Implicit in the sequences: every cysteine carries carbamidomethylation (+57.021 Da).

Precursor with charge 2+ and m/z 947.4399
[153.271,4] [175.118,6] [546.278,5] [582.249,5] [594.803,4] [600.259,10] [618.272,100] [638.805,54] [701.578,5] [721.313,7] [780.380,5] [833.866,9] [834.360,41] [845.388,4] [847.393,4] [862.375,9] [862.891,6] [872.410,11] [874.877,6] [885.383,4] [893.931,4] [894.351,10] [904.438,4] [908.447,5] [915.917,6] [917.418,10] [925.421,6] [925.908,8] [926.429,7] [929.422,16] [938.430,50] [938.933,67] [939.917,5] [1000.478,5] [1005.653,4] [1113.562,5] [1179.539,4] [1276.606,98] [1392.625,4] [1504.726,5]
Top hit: LGGSTSDPPSSQSFSFHR
Conf.: good, 90%
Other candidates: none
Formula: C81H120N24O29
Theoretical neutral mass: 1892.8653 Da
Precursor mass error: -0.0 ppm
Intensity explained: 68%
Order taken from the database: L1-G2, S4-D7, P9-S11, S13-F14, S15-H17
Peaks accounted for:
175.118  y1
546.278  y4
600.259  b7-H2O
618.272  b7
638.805  y11^2+
780.380  y6
833.866  y15^2+
862.375  y16^2+
908.447  y7
938.430  precursor-H2O^2+
938.933  precursor-NH3^2+
1179.539  y10
1276.606  y11

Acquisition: Sample details: run type: standard. For these spectra the fragmentation method was HCD. Material: synthetic peptides.